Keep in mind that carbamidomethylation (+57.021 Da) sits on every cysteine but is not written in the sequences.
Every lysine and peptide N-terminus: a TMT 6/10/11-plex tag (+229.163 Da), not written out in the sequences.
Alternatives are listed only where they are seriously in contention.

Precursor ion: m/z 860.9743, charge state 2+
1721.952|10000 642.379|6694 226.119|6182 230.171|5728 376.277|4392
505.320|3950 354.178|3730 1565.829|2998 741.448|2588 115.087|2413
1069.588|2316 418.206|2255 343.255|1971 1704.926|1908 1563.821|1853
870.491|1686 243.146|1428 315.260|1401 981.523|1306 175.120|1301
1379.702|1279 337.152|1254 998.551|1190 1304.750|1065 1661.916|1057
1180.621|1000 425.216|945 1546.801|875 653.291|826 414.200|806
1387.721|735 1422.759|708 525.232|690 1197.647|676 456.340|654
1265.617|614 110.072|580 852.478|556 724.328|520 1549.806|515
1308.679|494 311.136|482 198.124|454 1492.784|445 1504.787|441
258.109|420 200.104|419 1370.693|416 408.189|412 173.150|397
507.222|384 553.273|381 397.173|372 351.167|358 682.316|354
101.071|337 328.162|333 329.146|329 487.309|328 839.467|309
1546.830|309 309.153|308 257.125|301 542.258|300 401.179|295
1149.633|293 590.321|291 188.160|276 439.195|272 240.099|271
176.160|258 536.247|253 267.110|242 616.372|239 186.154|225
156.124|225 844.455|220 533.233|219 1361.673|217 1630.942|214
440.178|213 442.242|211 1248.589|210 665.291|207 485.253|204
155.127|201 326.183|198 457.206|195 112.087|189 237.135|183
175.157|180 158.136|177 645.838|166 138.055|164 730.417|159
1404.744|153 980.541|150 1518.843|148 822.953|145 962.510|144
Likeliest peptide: IICNTKDNER
Estimated probability: 90%
Other contenders: none found
Theoretical neutral mass: 1719.9343 Da
Precursor error: -0.2 ppm
Share of listed intensity explained: 16%
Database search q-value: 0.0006
Protein's organism: Homo sapiens
Residues the ladder does not order: T5-K6, N8-E9
Interpreted peaks:
| m/z | ion |
|---|---|
| 112.09 | Imm-R-NH3 |
| 175.12 | y(1) |
| 230.17 | tag ion |
| 315.26 | a(1) |
| 343.26 | b(1) |
| 401.18 | y(3)-NH3 |
| 418.21 | y(3) |
| 456.34 | b(2) |
| 533.23 | y(4) |
| 616.37 | b(3) |
| 730.42 | b(4) |
| 1248.59 | y(8)-NH3 |
| 1265.62 | y(8) |
| 1361.67 | y(9)-NH3 |
| 1518.84 | a(9) |
| 1546.83 | b(9) |

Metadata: Source organism: Homo sapiens. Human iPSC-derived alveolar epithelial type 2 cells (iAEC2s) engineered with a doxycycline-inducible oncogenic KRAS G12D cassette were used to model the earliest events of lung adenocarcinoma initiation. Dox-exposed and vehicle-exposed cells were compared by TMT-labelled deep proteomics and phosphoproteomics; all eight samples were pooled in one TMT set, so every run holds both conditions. Recorded for this sample: strain: iPSC line with NKX2-1 GFP and SFTPC tdTomato reporters; material: iPSC-derived alveolar epithelial type 2 cells; genotype: doxycycline-inducible KRAS G12D in AAVS1; extract: whole proteome; tmt mix: doxycycline vs vehicle. Protease used: trypsin. Acquired on Q Exactive HF-X. Where isotope peaks gave a fragment's charge, it was converted to its singly charged m/z.